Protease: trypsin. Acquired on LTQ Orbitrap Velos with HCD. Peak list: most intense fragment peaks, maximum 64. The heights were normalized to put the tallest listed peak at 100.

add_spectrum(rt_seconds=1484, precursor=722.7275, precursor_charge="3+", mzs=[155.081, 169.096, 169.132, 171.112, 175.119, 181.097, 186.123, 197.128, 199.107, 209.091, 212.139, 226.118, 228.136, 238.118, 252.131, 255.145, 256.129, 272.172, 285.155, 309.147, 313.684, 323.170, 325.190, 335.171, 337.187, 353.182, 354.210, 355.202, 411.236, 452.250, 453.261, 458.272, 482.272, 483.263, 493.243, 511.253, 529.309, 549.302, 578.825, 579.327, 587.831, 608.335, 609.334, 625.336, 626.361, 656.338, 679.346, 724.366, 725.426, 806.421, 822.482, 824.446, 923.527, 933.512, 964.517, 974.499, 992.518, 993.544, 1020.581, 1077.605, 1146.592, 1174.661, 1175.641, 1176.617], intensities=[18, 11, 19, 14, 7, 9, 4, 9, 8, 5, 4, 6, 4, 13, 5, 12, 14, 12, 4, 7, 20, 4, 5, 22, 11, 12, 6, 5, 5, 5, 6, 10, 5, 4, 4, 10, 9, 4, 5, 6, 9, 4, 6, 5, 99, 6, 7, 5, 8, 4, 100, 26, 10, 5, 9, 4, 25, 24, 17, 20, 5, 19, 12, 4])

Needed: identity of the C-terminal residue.
R (arginine).

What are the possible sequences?
GKGAPSTGPAPAPGPTPVPASVPR (very strong, 99%)

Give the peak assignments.
int. GP = 155.081, b2-NH3 = 169.096, int. PV-CO = 169.132, int. PT-CO = 171.112, y1 = 175.119, int. PT-H2O = 181.097, b2 = 186.123, int. PV = 197.128, int. PT = 199.107, b3-NH3 = 226.118, int. APS-H2O = 238.118, y2-NH3 = 255.145, int. APS = 256.129, y2 = 272.172, y6++ = 313.684, int. GPAP = 323.170, int. PAPA = 337.187, int. PGPT = 353.182, y3-NH3 = 354.210, b5 = 411.236, int. PVPAS = 452.250, y9-H2O++ = 453.261, y4 = 458.272, int. PSTGPA = 511.253, y5 = 529.309, int. PGPTPV = 549.302, y12-H2O++ = 578.825, y12-H2O++ iso1 = 579.327, y12++ = 587.831, y6-NH3 = 609.334, y6 = 626.361, b8 = 656.338, y7 = 725.426, b10-H2O = 806.421, y8 = 822.482, y9 = 923.527, a12 = 964.517, b12-H2O = 974.499, b12 = 992.518, y10 = 1020.581, y11 = 1077.605, b14 = 1146.592, y12 = 1174.661

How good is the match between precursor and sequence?
Computed m/z 722.7270, giving +0.6 ppm error.

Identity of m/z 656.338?
m/z 656.338 is b8: the first 8 residues (GKGAPSTG), charge 1+.